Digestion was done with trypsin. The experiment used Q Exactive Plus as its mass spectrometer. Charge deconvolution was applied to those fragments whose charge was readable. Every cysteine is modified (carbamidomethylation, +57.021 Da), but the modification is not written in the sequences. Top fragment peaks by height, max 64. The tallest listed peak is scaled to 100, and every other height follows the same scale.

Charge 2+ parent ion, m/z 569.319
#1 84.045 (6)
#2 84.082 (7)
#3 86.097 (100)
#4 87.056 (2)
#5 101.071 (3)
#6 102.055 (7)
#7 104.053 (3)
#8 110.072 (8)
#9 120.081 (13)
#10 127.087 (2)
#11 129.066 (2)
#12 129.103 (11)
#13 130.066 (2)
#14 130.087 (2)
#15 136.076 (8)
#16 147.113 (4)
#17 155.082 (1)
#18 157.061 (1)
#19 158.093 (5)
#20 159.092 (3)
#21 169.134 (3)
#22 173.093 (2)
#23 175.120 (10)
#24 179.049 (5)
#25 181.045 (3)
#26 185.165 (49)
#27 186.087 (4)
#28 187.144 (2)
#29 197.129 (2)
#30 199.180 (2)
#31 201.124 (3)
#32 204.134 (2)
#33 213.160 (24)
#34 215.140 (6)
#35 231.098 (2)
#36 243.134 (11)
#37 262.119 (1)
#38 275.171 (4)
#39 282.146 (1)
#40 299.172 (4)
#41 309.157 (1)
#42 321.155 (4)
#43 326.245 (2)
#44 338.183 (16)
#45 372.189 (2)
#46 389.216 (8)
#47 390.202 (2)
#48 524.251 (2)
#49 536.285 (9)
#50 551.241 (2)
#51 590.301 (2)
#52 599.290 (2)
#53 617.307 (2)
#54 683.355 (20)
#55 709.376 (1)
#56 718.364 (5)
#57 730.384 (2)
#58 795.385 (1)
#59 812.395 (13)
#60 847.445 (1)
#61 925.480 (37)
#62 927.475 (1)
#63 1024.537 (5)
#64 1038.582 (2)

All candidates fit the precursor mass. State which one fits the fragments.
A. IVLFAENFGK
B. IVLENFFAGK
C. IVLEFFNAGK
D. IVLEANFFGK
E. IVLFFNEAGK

C
b and y ions that find a matching peak: 7 for A, 9 for B, 11 for C, 8 for D and 8 for E.

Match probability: 99%
Matched peaks: Imm-E-H2O (84.045) | Imm-K-NH3 (84.082) | Imm-L/I (86.097) | Imm-N (87.056) | internal AG-CO (101.071) | Imm-E (102.055) | Imm-F (120.081) | internal AG (129.066) | y1-H2O (129.103) | y1-NH3 (130.087) | y1 (147.113) | internal NA-CO (158.093) | a2 (185.165) | internal NA (186.087) | y2 (204.134) | b2 (213.160) | internal LE-CO (215.140) | internal LE (243.134) | internal FN (262.119) | y3 (275.171) | b3 (326.245) | y4-NH3 (372.189) | y4 (389.216) | internal LEF (390.202) | y5 (536.285) | y6 (683.355) | y7 (812.395) | y8 (925.480) | y9 (1024.537)